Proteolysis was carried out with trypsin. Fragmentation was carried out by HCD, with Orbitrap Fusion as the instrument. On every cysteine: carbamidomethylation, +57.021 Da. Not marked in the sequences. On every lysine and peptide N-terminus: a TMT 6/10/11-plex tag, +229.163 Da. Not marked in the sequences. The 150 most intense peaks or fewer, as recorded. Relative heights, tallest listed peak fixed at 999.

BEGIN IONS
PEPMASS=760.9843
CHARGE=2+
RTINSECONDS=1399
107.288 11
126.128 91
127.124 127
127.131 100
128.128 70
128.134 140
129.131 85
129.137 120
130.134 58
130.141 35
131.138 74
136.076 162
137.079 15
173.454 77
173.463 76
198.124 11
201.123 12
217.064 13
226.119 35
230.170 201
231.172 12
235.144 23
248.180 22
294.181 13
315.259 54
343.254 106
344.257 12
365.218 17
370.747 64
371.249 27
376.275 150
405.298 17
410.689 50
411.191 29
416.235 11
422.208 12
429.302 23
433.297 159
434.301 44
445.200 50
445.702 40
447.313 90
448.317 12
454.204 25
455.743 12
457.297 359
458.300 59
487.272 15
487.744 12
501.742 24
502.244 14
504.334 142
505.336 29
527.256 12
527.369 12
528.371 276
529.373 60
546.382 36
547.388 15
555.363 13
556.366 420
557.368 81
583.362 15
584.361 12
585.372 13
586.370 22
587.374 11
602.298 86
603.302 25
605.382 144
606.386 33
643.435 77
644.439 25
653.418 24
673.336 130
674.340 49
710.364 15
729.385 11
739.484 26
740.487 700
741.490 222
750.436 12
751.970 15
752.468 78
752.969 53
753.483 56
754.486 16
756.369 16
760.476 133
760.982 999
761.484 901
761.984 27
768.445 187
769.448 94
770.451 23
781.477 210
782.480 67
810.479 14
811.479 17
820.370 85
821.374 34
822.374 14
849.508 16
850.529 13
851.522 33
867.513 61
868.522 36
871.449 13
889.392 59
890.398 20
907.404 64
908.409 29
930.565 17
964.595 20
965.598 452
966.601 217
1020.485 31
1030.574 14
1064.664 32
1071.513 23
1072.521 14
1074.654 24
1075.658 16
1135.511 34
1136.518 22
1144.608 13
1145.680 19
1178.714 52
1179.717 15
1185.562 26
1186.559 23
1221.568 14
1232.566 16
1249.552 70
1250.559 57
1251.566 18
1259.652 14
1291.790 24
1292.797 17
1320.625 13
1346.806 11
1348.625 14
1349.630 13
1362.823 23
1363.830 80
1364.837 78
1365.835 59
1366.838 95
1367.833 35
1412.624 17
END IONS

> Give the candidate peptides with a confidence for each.
LNVPQPPVAK
Posterior probability: 99%

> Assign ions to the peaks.
p^2 = 760.982 | p^2 13C = 761.484 | y5 = 740.487 | y7 = 965.598 | b3 = 556.366 | b2 = 457.297 | a3 = 528.371 | y5 13C = 741.490 | y7 13C = 966.601 | b5 = 781.477 | whole tag = 230.170 | y1 = 376.275 | reporter = 128.134 | reporter = 127.124 | reporter = 129.137 | b1 = 343.254 | reporter = 127.131 | reporter = 126.128 | y2 = 447.313 | reporter = 129.131 | b3 13C = 557.368 | p-NH3^2 = 752.468 | y4 = 643.435 | reporter = 131.138 | reporter = 128.128 | b5 13C = 782.480 | y5^2 = 370.747 | a3 13C = 529.373 | b2 13C = 458.300 | reporter = 130.134 | a5 = 753.483 | a1 = 315.259 | p-NH3^2 13C = 752.969 | y9 = 1178.714 | y3 = 546.382 | internal PQ = 226.119 | reporter = 130.141 | y6-NH3 = 851.522 | y8 = 1064.664 | p^2 13C2 = 761.984 | y5^2 13C = 371.249 | y4 13C = 644.439 | b8 = 1074.654 | b4 = 653.418 | a2 = 429.302 | b9 = 1145.680 | internal PPVA = 365.218 | b8 13C = 1075.658 | a5 13C = 754.486 | y3 13C = 547.388 | y9 13C = 1179.717 | p-H2O^2 = 751.970 | internal PPV = 294.181 | b1 13C = 344.257 | whole tag 13C = 231.172 | y2 13C = 448.317 | internal PQ-CO = 198.124
Apparently also in the isolation window: GEADAM[+15.9949]SLDGGYVYTAGK (3+, m/z 760.38): b2 = 416.235 | y2 = 433.297 | b3 = 487.272 | y3 = 504.334 | b4 = 602.298 | y4 = 605.382 | b5 = 673.336 | y5 = 768.445 | b6 = 820.370 | y6 = 867.513 | b7 = 907.404 | b8 = 1020.485 | y7 = 1030.574 | b9 = 1135.511 | b11 = 1249.552 | y10 = 1259.652 | b12 = 1412.624